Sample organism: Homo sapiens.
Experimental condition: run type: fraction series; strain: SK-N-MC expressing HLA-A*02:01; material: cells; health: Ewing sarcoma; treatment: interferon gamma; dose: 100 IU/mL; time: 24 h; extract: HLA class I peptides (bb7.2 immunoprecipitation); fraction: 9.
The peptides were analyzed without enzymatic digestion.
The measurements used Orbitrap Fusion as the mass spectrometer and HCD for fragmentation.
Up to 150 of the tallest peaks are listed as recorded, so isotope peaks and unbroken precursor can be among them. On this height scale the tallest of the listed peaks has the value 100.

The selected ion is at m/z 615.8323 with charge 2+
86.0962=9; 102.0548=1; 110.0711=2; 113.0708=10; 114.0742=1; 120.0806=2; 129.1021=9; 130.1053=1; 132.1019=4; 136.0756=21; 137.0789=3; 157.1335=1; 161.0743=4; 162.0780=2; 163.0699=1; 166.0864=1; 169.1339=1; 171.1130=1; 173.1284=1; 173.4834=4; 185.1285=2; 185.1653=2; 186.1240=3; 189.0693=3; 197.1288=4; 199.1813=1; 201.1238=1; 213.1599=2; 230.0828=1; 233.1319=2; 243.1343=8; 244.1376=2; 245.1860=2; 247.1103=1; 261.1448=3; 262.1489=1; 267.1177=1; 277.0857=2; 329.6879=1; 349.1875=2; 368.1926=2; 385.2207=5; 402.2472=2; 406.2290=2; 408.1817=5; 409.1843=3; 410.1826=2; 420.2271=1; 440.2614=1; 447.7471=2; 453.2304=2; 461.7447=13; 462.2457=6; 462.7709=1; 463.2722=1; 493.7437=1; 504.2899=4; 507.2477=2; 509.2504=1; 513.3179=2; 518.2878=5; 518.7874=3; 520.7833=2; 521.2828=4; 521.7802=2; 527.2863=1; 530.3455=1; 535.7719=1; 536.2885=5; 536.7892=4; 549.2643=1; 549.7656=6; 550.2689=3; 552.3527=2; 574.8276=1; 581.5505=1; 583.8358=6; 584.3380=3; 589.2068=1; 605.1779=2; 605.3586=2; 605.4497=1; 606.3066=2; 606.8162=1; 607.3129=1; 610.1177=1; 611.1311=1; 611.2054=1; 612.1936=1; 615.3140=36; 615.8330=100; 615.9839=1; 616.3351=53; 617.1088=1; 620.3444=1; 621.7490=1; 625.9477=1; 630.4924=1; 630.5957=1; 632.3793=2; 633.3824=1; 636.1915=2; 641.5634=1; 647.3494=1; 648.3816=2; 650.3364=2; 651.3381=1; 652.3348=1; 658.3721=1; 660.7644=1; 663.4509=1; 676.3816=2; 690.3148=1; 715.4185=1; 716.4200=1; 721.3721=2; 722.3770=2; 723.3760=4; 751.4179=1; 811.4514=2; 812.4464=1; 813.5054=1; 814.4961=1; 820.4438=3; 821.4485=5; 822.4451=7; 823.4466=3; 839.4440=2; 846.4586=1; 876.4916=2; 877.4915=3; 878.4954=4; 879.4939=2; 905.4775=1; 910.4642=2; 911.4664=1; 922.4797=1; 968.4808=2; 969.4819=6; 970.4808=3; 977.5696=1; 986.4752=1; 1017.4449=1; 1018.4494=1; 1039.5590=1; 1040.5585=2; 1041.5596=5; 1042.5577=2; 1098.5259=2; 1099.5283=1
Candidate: RLDKYYM[+15.9949]LI (confidence 99%)
Modifications: oxidation on M7; Precursor mass error: +1.8 ppm; Matched intensity: 43%; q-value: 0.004; Protein match: Ribosomal RNA processing protein 1 homolog B (RRP1B, Q14684); Protein positions: 113-121; Protein's organism: Homo sapiens
Fragment annotation:
  86.10 imm. L/I
  132.10 y1+
  136.08 imm. Y
  137.08 imm. Y M+1
  245.19 y2+
  329.69 b5-H2O++
  368.19 b3-NH3+
  385.22 b3+
  420.23 b6++
  493.74 b7++
  513.32 b4+
  583.84 precursor-CH4SO++
  584.34 precursor-CH4SO++ M+1
  606.82 precursor-H2O++
  607.31 precursor-H2O++ M+1
  615.83 precursor++
  616.34 precursor++ M+1
  648.38 a5+
  658.37 b5-H2O+
  676.38 b5+
  811.45 a6+
  821.45 b6-H2O+
  839.44 b6+
  846.46 y6+
  922.48 b7-CH4SO+
  968.48 b7-H2O+
  986.48 b7+
Probably mixed in: GMYGKIAVM[+15.9949]EL (2+), giving b2+ 189.07, y2+ 261.14, y3+ 408.18, y4+ 507.25, b6+ 650.34, b7+ 721.37, b8+ 820.44, y8+ 876.49, y9+ 1039.56